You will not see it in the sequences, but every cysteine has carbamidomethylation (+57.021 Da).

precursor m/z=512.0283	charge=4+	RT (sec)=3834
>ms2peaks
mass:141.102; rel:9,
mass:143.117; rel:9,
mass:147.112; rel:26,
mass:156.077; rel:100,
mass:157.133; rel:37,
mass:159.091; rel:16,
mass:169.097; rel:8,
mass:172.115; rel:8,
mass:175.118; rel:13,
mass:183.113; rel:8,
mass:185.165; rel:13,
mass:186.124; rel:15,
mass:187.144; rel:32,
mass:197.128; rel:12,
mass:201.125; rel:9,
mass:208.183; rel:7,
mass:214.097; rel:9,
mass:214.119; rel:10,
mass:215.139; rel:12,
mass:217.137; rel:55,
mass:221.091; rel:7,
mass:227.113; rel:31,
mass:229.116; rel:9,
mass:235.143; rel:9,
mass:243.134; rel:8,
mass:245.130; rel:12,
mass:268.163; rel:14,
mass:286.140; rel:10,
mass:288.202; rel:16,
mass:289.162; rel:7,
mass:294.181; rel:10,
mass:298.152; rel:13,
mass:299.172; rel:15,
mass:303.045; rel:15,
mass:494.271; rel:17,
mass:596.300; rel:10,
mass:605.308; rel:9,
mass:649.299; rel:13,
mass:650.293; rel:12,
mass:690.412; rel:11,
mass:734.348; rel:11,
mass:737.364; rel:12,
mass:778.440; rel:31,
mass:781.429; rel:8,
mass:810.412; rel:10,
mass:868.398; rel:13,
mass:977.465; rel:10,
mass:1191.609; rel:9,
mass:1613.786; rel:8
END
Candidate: AINVLETITLDKESSHFK
Certainty: 0.90
Mods: none; Molecular formula: C91H149N23O30; Mass error: +0.0 ppm; Intensity explained: 20%; Bond coverage: 8 of 17; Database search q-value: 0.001; Observed mass: 2044.084 Da; Order not shown by the fragments: I2-N3, V4-I8, T9-L10, D11-K12, S14-H16
Matched peaks: [(147.11, "y1 +K"), (294.18, "y2 +F"), (605.31, "y5 +SSH"), (734.35, "y6 +E"), (977.47, "y8 +DK"), (1191.61, "y10 +TL"), (596.30, "y10²⁺"), (494.27, "y17⁴⁺"), (299.17, "b3 +AIN"), (157.13, "a2")]

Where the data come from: Proteolytic enzyme: trypsin. Measured on Q Exactive HF.